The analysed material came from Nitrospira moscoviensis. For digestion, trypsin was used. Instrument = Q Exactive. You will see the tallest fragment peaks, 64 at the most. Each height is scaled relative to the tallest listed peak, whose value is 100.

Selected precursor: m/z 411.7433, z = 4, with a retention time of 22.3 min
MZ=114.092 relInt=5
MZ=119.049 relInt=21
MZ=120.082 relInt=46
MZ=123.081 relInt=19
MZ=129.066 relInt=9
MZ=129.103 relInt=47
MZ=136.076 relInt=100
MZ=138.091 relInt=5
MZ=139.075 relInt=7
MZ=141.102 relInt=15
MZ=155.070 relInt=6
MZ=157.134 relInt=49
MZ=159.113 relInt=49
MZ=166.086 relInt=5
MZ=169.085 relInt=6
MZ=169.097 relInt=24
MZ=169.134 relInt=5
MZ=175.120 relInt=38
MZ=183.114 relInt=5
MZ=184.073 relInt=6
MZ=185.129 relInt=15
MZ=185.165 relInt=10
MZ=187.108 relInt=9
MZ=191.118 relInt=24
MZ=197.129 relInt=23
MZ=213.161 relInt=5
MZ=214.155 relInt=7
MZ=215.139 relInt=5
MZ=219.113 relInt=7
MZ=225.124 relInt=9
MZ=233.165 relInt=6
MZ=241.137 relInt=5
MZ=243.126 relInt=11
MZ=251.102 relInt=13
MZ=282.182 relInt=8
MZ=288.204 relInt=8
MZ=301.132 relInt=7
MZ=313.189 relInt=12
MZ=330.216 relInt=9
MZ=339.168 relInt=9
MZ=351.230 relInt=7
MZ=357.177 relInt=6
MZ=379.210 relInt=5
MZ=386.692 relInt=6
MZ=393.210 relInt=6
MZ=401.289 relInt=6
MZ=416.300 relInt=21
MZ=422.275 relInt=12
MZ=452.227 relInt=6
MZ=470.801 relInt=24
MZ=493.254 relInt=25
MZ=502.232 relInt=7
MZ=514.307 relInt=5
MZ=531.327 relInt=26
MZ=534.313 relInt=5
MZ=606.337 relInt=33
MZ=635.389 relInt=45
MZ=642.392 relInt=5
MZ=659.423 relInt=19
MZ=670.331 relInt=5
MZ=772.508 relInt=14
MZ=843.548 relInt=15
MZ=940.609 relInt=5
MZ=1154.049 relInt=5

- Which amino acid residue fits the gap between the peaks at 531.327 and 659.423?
  The gap amounts to 128.096; the matching residue is lysine (K) at residue mass 128.095.

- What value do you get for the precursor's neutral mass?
  The neutral mass is 1642.944 Da, from (m/z − 1.00728) × 4.

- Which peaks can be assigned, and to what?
  136.076 (imm. Y), 157.134 (a(2)), 175.120 (y(1)), 185.129 (b(2)), 282.182 (internal PAL), 288.204 (y(2)), 313.189 (b(3)), 330.216 (y(5)++), 357.177 (internal QID), 416.300 (y(3)), 422.275 (y(7)++), 470.801 (y(8)++), 531.327 (y(4)), 642.392 (y(5)-NH3), 659.423 (y(5)), 772.508 (y(6)), 843.548 (y(7))

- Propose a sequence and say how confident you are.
  ALQIDYPALKDKIR
Confidence: 0.99

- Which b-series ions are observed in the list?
  b2 and b3.